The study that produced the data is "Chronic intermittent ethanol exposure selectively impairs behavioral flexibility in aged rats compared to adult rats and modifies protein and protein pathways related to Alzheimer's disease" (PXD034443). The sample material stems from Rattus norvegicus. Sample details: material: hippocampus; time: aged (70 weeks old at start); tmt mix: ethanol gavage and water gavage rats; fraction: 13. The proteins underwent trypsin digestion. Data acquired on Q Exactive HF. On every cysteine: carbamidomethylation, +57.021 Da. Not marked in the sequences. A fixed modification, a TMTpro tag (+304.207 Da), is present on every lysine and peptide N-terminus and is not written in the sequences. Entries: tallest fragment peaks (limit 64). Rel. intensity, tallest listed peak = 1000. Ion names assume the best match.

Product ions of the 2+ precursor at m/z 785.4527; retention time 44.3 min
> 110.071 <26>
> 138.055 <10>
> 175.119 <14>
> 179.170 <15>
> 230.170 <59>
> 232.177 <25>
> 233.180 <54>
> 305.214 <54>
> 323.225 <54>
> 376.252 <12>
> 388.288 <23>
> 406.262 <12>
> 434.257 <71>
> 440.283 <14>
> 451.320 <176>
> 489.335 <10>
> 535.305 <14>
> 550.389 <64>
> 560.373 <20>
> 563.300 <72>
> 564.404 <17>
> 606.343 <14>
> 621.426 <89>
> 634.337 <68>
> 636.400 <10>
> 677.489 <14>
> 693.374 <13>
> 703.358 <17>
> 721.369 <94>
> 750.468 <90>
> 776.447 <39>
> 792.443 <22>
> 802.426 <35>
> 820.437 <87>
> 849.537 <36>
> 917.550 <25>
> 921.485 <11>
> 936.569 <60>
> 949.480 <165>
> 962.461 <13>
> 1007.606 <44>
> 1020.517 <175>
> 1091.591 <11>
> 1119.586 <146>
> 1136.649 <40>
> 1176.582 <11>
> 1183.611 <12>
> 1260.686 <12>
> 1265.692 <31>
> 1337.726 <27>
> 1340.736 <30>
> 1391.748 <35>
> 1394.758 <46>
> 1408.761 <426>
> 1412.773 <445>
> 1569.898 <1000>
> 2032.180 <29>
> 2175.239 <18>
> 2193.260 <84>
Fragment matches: 451.320 [y1] | 550.389 [y2] | 621.426 [y3] | 750.468 [y4] | 849.537 [y5] | 936.569 [y6] | 1007.606 [y7] | 1136.649 [y8] | 434.257 [b1] | 563.300 [b2] | 634.337 [b3] | 721.369 [b4] | 820.437 [b5] | 949.480 [b6] | 1020.517 [b7] | 1119.586 [b8] | 703.358 [b4-H2O] | 802.426 [b5-H2O] | 406.262 [a1] | 535.305 [a2] | 606.343 [a3] | 693.374 [a4] | 792.443 [a5] | 921.485 [a6] | 1091.591 [a8] | 776.447 [p-H2O^2+] | 1569.898 [p] | 305.214 [tag ion]
Peptide call: EEASVEAVK
Confidence: 99%
Competing matches: none in contention
Formula: C56[13C]14H118N12[15N]4O23; Monoisotopic mass: 1568.8907 Da; Precursor mass error: +0.1 ppm; Backbone bonds with an ion: 8 of 8; Protein match: G-protein coupled receptor-associated sorting protein 1 (Gprasp1, Q920R4); Protein's organism: Rattus norvegicus; Order taken from the database: none